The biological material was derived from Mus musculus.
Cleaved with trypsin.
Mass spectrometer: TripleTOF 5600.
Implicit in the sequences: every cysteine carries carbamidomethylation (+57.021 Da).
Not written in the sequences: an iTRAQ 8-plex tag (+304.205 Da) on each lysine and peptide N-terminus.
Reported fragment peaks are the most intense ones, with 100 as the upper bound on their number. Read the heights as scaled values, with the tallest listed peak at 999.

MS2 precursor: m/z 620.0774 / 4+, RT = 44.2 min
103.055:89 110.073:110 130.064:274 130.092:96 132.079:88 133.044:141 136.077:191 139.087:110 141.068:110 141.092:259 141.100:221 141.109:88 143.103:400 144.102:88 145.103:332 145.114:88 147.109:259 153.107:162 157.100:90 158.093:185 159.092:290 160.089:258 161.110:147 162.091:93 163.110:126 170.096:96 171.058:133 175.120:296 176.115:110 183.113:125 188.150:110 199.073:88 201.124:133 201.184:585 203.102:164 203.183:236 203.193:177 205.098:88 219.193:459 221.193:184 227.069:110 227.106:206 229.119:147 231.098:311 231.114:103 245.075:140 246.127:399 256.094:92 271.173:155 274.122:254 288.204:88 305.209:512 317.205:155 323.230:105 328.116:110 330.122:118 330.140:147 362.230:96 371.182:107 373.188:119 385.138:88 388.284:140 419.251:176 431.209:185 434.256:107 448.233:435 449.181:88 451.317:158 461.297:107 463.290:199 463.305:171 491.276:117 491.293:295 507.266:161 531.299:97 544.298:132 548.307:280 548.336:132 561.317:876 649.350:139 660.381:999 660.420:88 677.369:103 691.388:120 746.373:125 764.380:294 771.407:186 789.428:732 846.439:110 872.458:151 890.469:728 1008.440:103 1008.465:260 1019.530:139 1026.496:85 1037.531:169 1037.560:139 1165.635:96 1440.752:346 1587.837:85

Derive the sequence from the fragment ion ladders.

Precursor neutral mass is 2476.280 Da (m/z 620.0774, charge state 4+).

For the y series, read from the C-terminus and start from water plus a proton (19.018):
y1 175.120: +156.102 = R
y2 288.204: +113.084 = L/I
y3 448.233: +160.029 = C(+57.02)
y4 561.317: +113.084 = L/I
y5 660.381: +99.064 = V
y6 789.428: +129.047 = E
y7 890.469: +101.041 = T
y8 1037.531: +147.062 = F
Subtract the last y ion from the whole peptide (MH+): 1439.76 = a gap, left open

We read the b series from the N-terminus, starting from a proton (1.007):
b1 491.293: +490.286 = W with the terminal +304.21
b2 548.307: +57.014 = G
b3 649.350: +101.043 = T
b4 764.380: +115.030 = D
b6 1008.465: +244.085 = a gap that fits D + E, or M(+15.99) + P (order open)
b7 1440.752: +432.287 = K(+304.21)
b8 1587.837: +147.085 = F

That gives WGTD[244.085]KFTEVLCLR; these steps do not settle the rest. L stands for leucine or isoleucine, which have the same mass.

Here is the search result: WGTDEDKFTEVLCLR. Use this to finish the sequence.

244.085 Da is ED, whose residues add up to 244.070.
The peptide's calculated mass is 2476.288 Da.

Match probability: 0.99
Peak labels:
m/z 660.381: y5
m/z 561.317: y4
m/z 789.428: y6
m/z 890.469: y7
m/z 305.209: tag ion
m/z 448.233: y3
m/z 1440.752: b7
m/z 175.120: y1
m/z 491.293: b1
m/z 764.380: b4
m/z 159.092: immonium W
m/z 548.307: b2
m/z 1008.465: b6
m/z 463.290: a1
m/z 771.407: y6-H2O
m/z 158.093: y1-NH3
m/z 431.209: y3-NH3
m/z 1037.531: y8
m/z 271.173: y2-NH3
m/z 872.458: y7-H2O
m/z 133.044: immonium C(cam)
m/z 649.350: b3
m/z 1019.530: y8-H2O
m/z 544.298: y4-NH3
m/z 746.373: b4-H2O
m/z 373.188: internal-VLC
m/z 288.204: y2
m/z 1587.837: b8